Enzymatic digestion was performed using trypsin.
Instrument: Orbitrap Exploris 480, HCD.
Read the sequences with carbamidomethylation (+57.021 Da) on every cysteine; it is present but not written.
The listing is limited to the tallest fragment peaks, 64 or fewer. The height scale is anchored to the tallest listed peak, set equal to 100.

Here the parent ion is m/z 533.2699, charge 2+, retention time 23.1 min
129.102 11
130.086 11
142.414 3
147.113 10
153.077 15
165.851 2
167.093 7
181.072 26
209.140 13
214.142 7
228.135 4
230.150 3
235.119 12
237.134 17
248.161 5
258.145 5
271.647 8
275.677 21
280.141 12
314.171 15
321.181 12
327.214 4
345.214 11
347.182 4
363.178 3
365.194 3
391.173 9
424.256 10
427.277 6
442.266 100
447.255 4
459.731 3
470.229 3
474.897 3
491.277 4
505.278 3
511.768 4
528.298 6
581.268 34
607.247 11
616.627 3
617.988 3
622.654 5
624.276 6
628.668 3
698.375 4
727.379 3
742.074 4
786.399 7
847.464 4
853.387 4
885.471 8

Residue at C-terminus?
Lysine, symbol K.

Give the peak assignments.
- y1-H2O, 129.10
- y1-NH3, 130.09
- y1, 147.11
- a1, 153.08
- b1, 181.07
- internal VQ, 228.14
- y2-H2O, 230.15
- y2, 248.16
- b2, 280.14
- y3, 345.21
- b3-NH3, 391.17
- y4-H2O, 424.26
- y4, 442.27
- b5-NH3, 607.25
- b5, 624.28
- y7, 786.40
- y8, 885.47

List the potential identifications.
[Carbamyl]-HVQTDPPTK
Certainty: high, 90%

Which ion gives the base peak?
The ion y4 gives the peak at m/z 442.266; it corresponds to the last 4 residues (PPTK), charge 1+.

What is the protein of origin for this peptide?
SWI/SNF complex subunit SMARCC2 (LOC113499562, A0A7E5W5W6), residues 40 to 48.

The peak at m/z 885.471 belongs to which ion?
Ion: y8. m/z: 885.471. Corresponds to the last 8 residues (VQTDPPTK), charge 1+.

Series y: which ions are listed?
y1, y2, y3, y4, y7 and y8.